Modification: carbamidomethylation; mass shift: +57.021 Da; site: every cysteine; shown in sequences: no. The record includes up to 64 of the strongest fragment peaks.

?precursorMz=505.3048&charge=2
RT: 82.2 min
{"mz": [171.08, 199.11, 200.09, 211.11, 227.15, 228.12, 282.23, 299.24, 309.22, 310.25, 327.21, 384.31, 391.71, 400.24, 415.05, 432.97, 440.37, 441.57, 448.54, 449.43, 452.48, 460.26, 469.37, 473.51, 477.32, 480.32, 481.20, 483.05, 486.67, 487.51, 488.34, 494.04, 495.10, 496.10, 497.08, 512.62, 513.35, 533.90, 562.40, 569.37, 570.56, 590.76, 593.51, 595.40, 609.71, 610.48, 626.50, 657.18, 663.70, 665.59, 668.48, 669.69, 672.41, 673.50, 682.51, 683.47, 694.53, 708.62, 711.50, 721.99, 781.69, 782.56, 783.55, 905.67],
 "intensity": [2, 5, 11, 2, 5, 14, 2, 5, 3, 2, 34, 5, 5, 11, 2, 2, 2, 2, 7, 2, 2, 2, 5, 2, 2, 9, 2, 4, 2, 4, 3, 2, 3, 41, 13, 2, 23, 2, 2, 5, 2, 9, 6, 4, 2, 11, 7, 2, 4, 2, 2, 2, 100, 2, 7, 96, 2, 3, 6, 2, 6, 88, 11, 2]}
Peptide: NLVGILTNR(+10.01)
How sure: very strong, 99%
Runners-up: none
Calculated mass: 1008.5955 Da | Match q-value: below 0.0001 | Protein match: Inosine-5'-monophosphate dehydrogenase (guaB, P65169) | Position in protein: 133-141 | Precursor neutral mass: 1008.595 Da | Order not fixed by the main ion series: N1-L2, N8-R9
Labelled peaks: y6 (683.47), y7 (782.56), prec-H2O(2+) (496.10), b3 (327.21), y4 (513.35), b2 (228.12), y7+i (783.55), b6 (610.48), a2 (200.09), y3 (400.24), b5-NH3 (480.32), y5 (626.50), b7 (711.50), b6-NH3 (593.51), a5 (469.37), b4 (384.31), b3-H2O (309.22), b7-NH3 (694.53), b5-NH3+i (481.20)

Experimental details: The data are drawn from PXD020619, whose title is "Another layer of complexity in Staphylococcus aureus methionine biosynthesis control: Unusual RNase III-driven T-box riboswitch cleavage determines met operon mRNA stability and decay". Species sampled: Staphylococcus aureus subsp. aureus str. Newman. The digesting enzyme was trypsin. These are CID spectra. Fragment masses are of low resolution, good to about 0.5 m/z.